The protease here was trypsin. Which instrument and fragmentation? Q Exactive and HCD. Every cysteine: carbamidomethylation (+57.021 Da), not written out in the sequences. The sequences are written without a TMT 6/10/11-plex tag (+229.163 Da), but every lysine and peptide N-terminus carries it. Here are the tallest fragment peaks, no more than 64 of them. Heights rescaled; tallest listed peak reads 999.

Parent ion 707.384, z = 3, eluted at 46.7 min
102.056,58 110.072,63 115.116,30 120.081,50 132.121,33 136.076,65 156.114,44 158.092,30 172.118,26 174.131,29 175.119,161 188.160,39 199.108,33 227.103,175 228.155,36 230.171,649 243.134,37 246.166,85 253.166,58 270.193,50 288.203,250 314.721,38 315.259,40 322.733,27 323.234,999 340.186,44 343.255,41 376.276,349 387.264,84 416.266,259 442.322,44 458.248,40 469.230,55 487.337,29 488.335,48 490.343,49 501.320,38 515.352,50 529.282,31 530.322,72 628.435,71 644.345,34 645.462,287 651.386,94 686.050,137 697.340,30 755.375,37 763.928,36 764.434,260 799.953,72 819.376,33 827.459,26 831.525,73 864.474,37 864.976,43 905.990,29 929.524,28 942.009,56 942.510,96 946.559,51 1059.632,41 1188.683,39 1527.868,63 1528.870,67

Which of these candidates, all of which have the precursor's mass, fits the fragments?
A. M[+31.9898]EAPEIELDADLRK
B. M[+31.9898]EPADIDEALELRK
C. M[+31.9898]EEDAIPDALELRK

It's A: M[+31.9898]EAPEIELDADLRK.

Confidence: 0.90
Annotated peaks: 102.06 imm(E) | 199.11 PE-CO internal | 227.10 PE internal | 230.17 cleaved tag | 243.13 EI internal | 270.19 LR internal | 314.72 y3-NH3++ | 323.23 y3++ | 340.19 PEI internal | 376.28 y1 | 416.27 y5++ | 469.23 PEIE internal | 515.35 y2-NH3 | 530.32 y7++ | 628.44 y3-NH3 | 645.46 y3 | 651.39 y9++ | 697.34 PEIELD internal | 764.43 y11++ | 799.95 y12++ | 819.38 b5 | 831.53 y5 | 864.47 y13++ | 864.98 y13++ M+1 | 929.52 y6-NH3 | 946.56 y6 | 1059.63 y7 | 1188.68 y8 | 1527.87 y11 | 1528.87 y11 M+1